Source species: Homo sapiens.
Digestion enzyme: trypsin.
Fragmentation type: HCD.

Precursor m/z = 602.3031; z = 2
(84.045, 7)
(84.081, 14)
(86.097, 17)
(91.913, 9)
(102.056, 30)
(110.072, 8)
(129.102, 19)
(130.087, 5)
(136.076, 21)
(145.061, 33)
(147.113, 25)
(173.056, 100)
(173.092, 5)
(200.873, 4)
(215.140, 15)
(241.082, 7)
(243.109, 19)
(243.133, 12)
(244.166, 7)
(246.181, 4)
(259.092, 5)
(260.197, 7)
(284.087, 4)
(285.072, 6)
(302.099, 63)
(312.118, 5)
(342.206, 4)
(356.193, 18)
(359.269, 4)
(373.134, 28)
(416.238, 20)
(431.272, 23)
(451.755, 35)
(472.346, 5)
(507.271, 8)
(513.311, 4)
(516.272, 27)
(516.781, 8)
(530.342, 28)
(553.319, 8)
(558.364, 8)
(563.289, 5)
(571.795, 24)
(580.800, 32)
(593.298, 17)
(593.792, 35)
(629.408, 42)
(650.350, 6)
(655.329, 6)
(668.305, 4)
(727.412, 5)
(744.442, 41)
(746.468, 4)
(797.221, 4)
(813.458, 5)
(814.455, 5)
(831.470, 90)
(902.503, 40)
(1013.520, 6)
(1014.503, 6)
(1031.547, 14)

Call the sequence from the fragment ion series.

The precursor sits at m/z 602.3031 with charge 2+, so the neutral mass is 1202.592 Da.

The y-ion series, read from the C-terminus, with a start of 19.018 (water plus a proton):
y1 147.113: +128.095 = K
y3 431.272: +284.159 = a gap, perhaps Q + R
y4 530.342: +99.070 = V
y5 629.408: +99.066 = V
y6 744.442: +115.034 = D
y7 831.470: +87.028 = S
y8 902.503: +71.033 = A
y9 1031.547: +129.044 = E
From the final y ion to the whole peptide (MH+): 172.05 = a gap, perhaps D + G

b ions, from the N-terminus, starting at a proton (1.007):
b 173.056: +172.049 = a gap, perhaps D + G
b 302.099: +129.043 = E
b 373.134: +71.035 = A

These singly charged ions give only part of the sequence: (172.049 Da)EASDVV(284.159 Da)K.

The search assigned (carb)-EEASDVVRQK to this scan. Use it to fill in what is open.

172.049 = (carb)-E (calculated 172.048)
284.159 = RQ (calculated 284.160)
The peptide's calculated mass is 1202.589 Da.

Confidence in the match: 99%
Peak identities: E-H2O immonium = 84.05, K-NH3 immonium = 84.08, E immonium = 102.06, y1-H2O = 129.10, y1-NH3 = 130.09, a1 = 145.06, y1 = 147.11, b1 = 173.06, b2-H2O = 284.09, b2 = 302.10, b3 = 373.13, y7 2+ = 416.24, y3 = 431.27, y8 2+ = 451.76, y9-H2O 2+ = 507.27, y4-NH3 = 513.31, y9 2+ = 516.27, y4 = 530.34, p-H2O 2+ = 593.30, p-NH3 2+ = 593.79, y5 = 629.41, y6-NH3 = 727.41, y6 = 744.44, y7-H2O = 813.46, y7-H2O iso1 = 814.46, y7 = 831.47, y8 = 902.50, y9 = 1031.55